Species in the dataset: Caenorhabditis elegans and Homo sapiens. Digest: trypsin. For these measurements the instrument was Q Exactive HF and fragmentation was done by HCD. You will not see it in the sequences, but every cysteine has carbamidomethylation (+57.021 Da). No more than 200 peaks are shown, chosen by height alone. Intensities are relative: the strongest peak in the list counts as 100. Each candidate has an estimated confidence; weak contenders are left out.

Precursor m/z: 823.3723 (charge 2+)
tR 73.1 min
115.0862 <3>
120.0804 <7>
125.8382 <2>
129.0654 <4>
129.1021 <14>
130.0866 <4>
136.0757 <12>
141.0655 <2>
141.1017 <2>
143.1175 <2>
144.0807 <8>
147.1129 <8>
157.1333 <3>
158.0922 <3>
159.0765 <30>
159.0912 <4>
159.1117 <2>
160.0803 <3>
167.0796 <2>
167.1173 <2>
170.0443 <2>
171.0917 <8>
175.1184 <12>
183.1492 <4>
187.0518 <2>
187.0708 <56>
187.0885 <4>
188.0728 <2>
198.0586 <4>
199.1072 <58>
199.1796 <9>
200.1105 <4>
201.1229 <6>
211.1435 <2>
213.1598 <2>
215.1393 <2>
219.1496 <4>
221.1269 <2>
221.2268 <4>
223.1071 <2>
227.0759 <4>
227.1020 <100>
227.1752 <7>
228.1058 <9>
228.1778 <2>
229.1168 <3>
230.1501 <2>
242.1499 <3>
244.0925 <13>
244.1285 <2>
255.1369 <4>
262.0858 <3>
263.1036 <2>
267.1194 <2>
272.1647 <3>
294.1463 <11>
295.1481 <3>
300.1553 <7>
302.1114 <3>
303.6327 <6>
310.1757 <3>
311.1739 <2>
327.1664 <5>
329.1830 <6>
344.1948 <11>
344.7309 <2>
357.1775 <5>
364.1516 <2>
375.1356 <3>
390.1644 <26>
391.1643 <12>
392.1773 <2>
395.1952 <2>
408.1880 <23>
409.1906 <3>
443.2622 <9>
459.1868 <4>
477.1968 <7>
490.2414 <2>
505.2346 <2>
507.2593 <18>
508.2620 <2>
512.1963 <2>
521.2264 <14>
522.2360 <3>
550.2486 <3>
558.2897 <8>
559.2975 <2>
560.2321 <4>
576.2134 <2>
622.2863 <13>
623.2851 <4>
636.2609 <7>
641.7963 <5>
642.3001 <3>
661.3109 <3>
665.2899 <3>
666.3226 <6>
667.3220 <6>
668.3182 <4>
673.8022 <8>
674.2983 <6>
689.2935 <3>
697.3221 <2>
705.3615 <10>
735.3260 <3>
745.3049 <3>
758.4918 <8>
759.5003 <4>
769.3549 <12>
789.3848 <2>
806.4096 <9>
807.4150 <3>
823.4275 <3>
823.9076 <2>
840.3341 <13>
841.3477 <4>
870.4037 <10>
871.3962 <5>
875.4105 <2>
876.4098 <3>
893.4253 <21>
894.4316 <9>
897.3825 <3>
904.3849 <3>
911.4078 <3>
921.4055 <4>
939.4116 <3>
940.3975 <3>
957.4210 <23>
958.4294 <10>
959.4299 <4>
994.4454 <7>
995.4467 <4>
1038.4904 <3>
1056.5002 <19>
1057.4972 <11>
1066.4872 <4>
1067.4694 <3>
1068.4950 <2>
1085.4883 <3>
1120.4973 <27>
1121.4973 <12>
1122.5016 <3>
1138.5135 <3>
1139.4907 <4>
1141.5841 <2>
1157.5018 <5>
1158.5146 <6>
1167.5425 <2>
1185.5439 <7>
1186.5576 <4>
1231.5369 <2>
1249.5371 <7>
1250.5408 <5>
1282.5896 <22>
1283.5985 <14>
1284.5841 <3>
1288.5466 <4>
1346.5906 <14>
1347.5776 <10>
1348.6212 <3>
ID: DALPEYSTFDVNM[+15.9949]K (prob. 99%)
PTMs: oxidation on M13; Elemental formula: C72H108N16O26S; Monoisotopic mass: 1644.7341 Da; Intensity explained: 45%; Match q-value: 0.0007; Protein's organism: Homo sapiens; Observed mass: 1644.730 Da; Stretches of unproven order: D1-A2, Y6-S7
Annotation: Imm-F 120.08, y1-H2O 129.10, y1-NH3 130.09, Imm-Y 136.08, y1 147.11, a2 159.08, a2+i 160.08, b2 187.07, b2+i 188.07, y2-CH4SO 230.15, a3 272.16, y2 294.15, y2+i 295.15, b3 300.16, y3-CH4SO 344.19, int(TFD) 364.15, int(PEY) 390.16, int(PEY)+i 391.16, y3 408.19, y3+i 409.19, y4-CH4SO 443.26, int(PEYS) 477.20, y4 507.26, y4+i 508.26, y5-CH4SO 558.29, y5-CH4SO+i 559.30, y5 622.29, y5+i 623.29, y11-CH4SO²⁺ 641.80, y11-CH4SO²⁺+i 642.30, y11-NH3²⁺ 665.29, y11²⁺ 673.80, y11²⁺+i 674.30, y6-CH4SO 705.36, y6 769.35, y7-CH4SO 806.41, y7-CH4SO+i 807.42, y7 870.40, y8-NH3 940.40, y9-CH4SO 1056.50, y9-CH4SO+i 1057.50, y9 1120.50, y9+i 1121.50, y9+2i 1122.50, b10 1139.49, y10-CH4SO 1185.54, y10-CH4SO+i 1186.56, y10-H2O 1231.54, y10 1249.54, y10+i 1250.54, y11-CH4SO 1282.59, y11-CH4SO+i 1283.60, y11 1346.59